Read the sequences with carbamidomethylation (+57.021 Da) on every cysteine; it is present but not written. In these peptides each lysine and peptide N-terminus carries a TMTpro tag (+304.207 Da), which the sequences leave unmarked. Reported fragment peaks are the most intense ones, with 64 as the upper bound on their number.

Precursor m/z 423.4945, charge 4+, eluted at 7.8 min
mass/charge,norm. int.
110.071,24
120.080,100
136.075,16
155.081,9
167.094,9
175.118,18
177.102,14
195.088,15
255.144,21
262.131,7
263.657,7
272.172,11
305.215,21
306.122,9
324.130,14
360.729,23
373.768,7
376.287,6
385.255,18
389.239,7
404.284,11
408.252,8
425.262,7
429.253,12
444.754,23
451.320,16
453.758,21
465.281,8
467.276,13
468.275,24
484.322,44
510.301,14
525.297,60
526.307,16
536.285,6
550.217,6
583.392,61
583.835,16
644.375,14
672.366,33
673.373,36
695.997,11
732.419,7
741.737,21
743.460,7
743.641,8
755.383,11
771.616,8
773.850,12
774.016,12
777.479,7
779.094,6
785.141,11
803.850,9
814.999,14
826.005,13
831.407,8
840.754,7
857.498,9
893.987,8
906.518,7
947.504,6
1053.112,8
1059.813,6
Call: YGFIEGHVVIPR - 99%
Mass error: -2.3 ppm | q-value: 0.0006 | Protein: CD44 antigen (CD44, P16070) | Residues: 79-90 | Precursor neutral mass: 1689.949 Da | Stretches of unproven order: none
Peak labels: 175.118 -> y1, 272.172 -> y2, 385.255 -> y3, 484.322 -> y4, 583.392 -> y5, 360.729 -> y6 2+, 777.479 -> y7, 389.239 -> y7 2+, 906.518 -> y8, 453.758 -> y8 2+, 510.301 -> y9 2+, 583.835 -> y10 2+, 468.275 -> b1, 525.297 -> b2, 672.366 -> b3, 255.144 -> y2-NH3, 444.754 -> y8-H2O 2+, 644.375 -> a3, 167.094 -> internal GH-CO, 195.088 -> internal GH, 324.130 -> internal EGH, 110.071 -> imm. H, 120.080 -> imm. F, 136.075 -> imm. Y, 305.215 -> tag ion

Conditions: The sample comes from Homo sapiens. Sample conditions: run type: fraction series; material: spinal cord tissue; extract: high-pH reversed-phase peptide fraction; fraction: 06. The digestion used trypsin. Mass spectrometer: Orbitrap Astral. Fragmentation method: HCD.